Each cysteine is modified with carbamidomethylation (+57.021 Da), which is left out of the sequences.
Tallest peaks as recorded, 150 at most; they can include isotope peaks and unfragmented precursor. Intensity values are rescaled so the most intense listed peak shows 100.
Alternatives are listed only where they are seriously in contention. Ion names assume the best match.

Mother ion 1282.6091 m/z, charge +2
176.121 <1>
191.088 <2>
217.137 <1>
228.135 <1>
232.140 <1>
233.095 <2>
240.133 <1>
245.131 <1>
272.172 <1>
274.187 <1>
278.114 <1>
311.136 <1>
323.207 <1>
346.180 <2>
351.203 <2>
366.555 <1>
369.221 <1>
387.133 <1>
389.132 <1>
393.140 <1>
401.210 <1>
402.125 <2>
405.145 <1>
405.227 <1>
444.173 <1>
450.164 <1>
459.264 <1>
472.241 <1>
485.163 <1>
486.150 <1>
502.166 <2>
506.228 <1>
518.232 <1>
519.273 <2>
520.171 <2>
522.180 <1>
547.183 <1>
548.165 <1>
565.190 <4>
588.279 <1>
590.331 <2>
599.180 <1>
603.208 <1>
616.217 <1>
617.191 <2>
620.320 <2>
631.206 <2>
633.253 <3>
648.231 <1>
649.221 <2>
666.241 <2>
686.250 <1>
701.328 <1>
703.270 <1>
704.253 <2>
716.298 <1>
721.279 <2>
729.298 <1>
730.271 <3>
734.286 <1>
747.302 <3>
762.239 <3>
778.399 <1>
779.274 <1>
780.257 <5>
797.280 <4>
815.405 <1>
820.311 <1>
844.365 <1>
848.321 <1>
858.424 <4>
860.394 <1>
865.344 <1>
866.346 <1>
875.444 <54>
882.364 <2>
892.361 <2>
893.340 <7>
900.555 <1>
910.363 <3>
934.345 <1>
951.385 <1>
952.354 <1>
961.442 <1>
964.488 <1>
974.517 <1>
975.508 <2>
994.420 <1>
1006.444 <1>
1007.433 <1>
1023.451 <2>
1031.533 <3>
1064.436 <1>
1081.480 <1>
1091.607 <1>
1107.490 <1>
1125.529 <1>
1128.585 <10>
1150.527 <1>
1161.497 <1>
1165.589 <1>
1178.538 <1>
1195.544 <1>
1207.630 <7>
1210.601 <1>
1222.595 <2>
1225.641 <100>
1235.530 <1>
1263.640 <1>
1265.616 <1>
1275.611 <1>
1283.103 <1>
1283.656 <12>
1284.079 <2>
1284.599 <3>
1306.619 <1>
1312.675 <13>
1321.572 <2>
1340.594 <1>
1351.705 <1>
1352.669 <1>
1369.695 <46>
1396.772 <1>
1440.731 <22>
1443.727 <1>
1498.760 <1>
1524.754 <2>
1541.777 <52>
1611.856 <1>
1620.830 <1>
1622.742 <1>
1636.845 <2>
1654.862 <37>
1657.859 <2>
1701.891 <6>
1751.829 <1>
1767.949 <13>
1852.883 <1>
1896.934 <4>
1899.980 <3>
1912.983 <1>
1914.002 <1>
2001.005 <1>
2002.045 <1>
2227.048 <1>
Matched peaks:
* 274.19 = y2 +VR
* 405.23 = y3 +M
* 519.27 = y4 +N
* 620.32 = y5 +T
* 875.44 = y8 +PGT
* 974.52 = y9 +V
* 1031.53 = y10 +G
* 1128.59 = y11 +P
* 1225.64 = y12 +P
* 1312.68 = y13 +S
* 1369.70 = y14 +G
* 1440.73 = y15 +A
* 1541.78 = y16 +T
* 1654.86 = y17 +I
* 1767.95 = y18 +I
* 278.11 = b2 +YN
* 393.14 = b3 +D
* 450.16 = b4 +G
* 565.19 = b5 +D
* 666.24 = b6 +T
* 797.28 = b7 +M
* 910.36 = b8 +I
* 1023.45 = b9 +I
* 1195.54 = b11 +TA
* 858.42 = y8-NH3
* 1207.63 = y12-H2O
* 1352.67 = y14-NH3
* 1524.75 = y16-NH3
* 1636.85 = y17-H2O
* 547.18 = b5-H2O
* 548.17 = b5-NH3
* 648.23 = b6-H2O
* 779.27 = b7-H2O
* 780.26 = b7-NH3
* 892.36 = b8-H2O
* 893.34 = b8-NH3
* 1235.53 = b12-NH3
* 1321.57 = b13-H2O
* 882.36 = a8
* 217.14 = internal MI-CO
* 233.10 = internal TM
* 245.13 = internal MI
* 346.18 = internal TMI
* 351.20 = internal PPGV
* 389.13 = internal DGDT
* 402.13 = internal NDGD
* 405.15 = internal GDTM
* 459.26 = internal TMII
Interpretation: YNDGDTMIITAGSPPGVPGTTNMVR, probability 0.99
Modified residues: none
Elemental formula: C108H174N30O38S2
Monoisotopic mass: 2563.2047 Da
Precursor error: -0.4 ppm
Matched intensity: 78%
Bonds covered: 20 of 24
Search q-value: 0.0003
Species: Streptomyces rimosus
Measured neutral mass: 2563.204 Da

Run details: Species: Streptomyces rimosus subsp. rimosus. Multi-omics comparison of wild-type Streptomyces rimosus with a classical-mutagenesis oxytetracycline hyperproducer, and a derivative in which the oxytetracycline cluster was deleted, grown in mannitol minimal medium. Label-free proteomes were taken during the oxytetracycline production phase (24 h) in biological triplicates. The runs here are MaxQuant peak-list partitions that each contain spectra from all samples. Sample details: material: cells. Proteolysis was carried out with trypsin. MS instrument: Q Exactive HF. Charge deconvolution was applied to those fragments whose charge was readable.